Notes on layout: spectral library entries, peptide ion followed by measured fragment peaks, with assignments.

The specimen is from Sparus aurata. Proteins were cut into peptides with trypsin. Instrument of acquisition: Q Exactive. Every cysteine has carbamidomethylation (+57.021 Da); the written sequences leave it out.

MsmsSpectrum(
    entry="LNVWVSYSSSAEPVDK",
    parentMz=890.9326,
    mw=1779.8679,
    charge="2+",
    Mz=[129.102, 130.086, 133.042, 136.075, 144.332, 147.112, 155.081, 159.091, 169.097, 173.091, 175.118, 183.112, 185.128, 186.123, 196.453, 197.127, 199.070, 199.179, 200.103, 201.122, 204.133, 211.107, 211.142, 214.117, 215.139, 216.097, 217.081, 226.081, 228.097, 228.133, 231.097, 244.092, 244.164, 258.107, 258.159, 260.195, 262.138, 270.107, 282.890, 286.154, 298.102, 299.170, 314.169, 315.128, 319.160, 327.200, 359.028, 372.175, 402.245, 407.264, 414.196, 418.228, 442.017, 458.259, 485.260, 496.256, 513.280, 559.291, 565.297, 567.327, 569.293, 574.267, 587.303, 591.315, 604.310, 612.348, 631.290, 670.787, 702.326, 781.384, 785.795, 785.854, 826.925, 832.401, 854.455, 858.921, 881.455, 881.917, 883.420, 919.435, 927.526, 941.486, 942.490, 1000.458, 1001.488, 1077.518, 1082.509, 1094.535, 1095.525, 1096.545, 1169.527, 1208.609, 1268.598, 1337.647, 1441.754, 1454.676, 1473.692, 1537.680, 1602.521, 1768.197],
    height=[560, 166, 134, 339, 176, 306, 91, 243, 89, 105, 150, 129, 128, 96, 174, 120, 143, 129, 107, 158, 143, 110, 127, 103, 88, 132, 113, 87, 93, 999, 88, 635, 487, 90, 106, 135, 125, 184, 234, 139, 97, 90, 214, 801, 182, 428, 125, 189, 110, 219, 92, 137, 162, 701, 110, 98, 210, 99, 173, 92, 91, 117, 115, 121, 99, 116, 292, 192, 302, 206, 163, 88, 240, 119, 211, 762, 162, 105, 110, 275, 168, 130, 139, 146, 140, 95, 101, 104, 285, 123, 440, 90, 340, 260, 130, 188, 171, 105, 108, 145],
    assignment=["y1-H2O+", "y1-NH3+", "", "imm(Y)", "", "y1+", "", "imm(W)", "", "", "", "", "", "", "", "", "", "", "", "", "", "b2-NH3+", "", "", "", "", "", "", "", "b2+", "", "", "", "", "", "", "y2+", "", "", "", "", "", "", "", "", "b3+", "", "", "", "", "", "", "", "y4+", "", "b4-NH3+", "b4+", "", "", "", "y5-H2O+", "", "y5+", "", "", "b5+", "", "", "", "", "", "", "", "y8+", "", "", "", "", "", "y9+", "", "", "", "", "", "", "", "", "", "", "y11+", "", "y12+", "", "", "y13+", "", "", "", ""]
)
Confidence: probable